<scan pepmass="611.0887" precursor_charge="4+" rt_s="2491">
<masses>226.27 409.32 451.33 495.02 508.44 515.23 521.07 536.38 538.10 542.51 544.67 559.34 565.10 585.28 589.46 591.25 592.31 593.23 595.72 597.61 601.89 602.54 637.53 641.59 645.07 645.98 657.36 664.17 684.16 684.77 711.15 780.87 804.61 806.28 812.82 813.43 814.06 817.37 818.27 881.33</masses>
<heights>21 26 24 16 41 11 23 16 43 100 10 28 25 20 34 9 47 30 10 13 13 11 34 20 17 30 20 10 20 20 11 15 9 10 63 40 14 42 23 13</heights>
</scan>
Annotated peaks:
y1: 451.33
y1^2: 226.27
y2: 508.44
y3: 637.53
y5: 881.33
y6^2: 657.36
y9^2: 812.82
y9^3: 542.51
y10^3: 585.28
b3: 592.31
b5: 817.37
b7^2: 515.23
b8^2: 565.10
b9^2: 780.87
b5+i: 818.27
Best hit: (+304.21)-TDAPQPDVK(+304.21)DEEGK(+304.21)
Probability correct: 99%
Formula: C87[13C]21H176N20[15N]6O36
Precursor mass error: -0.4 ppm
Share of listed intensity explained: 51%
Bond coverage: 9 of 13
From protein: Calnexin (Canx, P35564)
Residues: 518-531
Organism: Mus musculus
Order not shown by the fragments: T1-A3, P6-D7, D10-E11

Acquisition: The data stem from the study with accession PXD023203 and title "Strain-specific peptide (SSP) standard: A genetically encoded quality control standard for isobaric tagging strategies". The sample was obtained from Mus musculus. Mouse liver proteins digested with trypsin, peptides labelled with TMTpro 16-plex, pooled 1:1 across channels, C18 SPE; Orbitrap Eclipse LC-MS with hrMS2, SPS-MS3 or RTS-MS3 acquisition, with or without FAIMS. Sample details: material: liver; mixed channels: liver from 8 mouse strains (129S1/SvImJ, A/J, C57BL/6J, CAST/EiJ, NOD/ShiLtJ, NZO/HlLtJ, PWK/PhJ, WSB/EiJ). Peptides were generated by digestion with trypsin. Spectra were acquired by CID fragmentation; the instrument was Orbitrap Eclipse. Low-resolution MS/MS; allow 0.5 m/z on fragment masses.